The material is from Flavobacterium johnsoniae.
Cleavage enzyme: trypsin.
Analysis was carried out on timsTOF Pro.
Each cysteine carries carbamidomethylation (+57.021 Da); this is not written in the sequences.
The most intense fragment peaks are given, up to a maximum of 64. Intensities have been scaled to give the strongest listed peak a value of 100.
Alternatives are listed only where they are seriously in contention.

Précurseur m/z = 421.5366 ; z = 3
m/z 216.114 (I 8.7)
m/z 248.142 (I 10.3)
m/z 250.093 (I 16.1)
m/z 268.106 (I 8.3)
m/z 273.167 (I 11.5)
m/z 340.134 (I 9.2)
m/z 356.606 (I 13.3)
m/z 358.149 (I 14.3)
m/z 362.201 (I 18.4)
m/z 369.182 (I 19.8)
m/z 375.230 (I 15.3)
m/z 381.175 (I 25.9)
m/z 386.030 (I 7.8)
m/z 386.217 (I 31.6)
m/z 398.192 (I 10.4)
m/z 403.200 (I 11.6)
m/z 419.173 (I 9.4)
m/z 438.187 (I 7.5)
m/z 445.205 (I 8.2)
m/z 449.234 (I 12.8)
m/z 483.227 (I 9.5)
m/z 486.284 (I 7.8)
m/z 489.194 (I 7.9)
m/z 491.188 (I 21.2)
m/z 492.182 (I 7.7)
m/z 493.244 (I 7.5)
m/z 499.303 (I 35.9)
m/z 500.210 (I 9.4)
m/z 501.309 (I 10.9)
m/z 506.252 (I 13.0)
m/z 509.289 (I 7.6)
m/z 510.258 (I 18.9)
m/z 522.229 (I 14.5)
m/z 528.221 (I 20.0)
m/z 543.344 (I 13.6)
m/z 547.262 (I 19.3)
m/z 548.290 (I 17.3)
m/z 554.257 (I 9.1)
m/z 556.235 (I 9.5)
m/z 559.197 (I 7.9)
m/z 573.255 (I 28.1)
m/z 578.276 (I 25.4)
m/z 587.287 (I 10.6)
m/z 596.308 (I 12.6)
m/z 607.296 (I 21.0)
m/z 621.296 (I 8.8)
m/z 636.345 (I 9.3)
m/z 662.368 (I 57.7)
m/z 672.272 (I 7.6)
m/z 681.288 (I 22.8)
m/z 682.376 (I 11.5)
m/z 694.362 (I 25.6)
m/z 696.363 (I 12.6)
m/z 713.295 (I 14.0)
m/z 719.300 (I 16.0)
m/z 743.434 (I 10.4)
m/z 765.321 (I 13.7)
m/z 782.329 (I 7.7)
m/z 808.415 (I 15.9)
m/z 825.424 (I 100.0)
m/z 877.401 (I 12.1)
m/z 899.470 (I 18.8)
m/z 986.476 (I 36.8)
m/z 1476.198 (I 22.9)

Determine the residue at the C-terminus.
R (arginine).

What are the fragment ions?
y_3 +NPR (386.217), y_4 +L (499.303), y_5 +Y (662.368), y_6 +Y (825.424), y_8^2 +GH (510.258), b_4 (438.187), b_7 +YYL (877.401), y_3-NH3 (369.182), y_6-NH3 (808.415), a_2 (216.114), int GHY (358.149)

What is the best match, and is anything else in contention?
GWGHYYLNPR
Probability correct: 90%

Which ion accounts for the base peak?
Ion y_6 is the peak at m/z 825.424: the last 6 residues (YYLNPR), charge 1+.

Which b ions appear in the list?
b4 and b7.

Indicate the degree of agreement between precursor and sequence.
By calculation the m/z is 421.5404, which means an error of -8.9 ppm.

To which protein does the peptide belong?
DUF2490 domain-containing protein (SAMN05444388_103397, A0A1M5LAJ4), residues 81 to 90.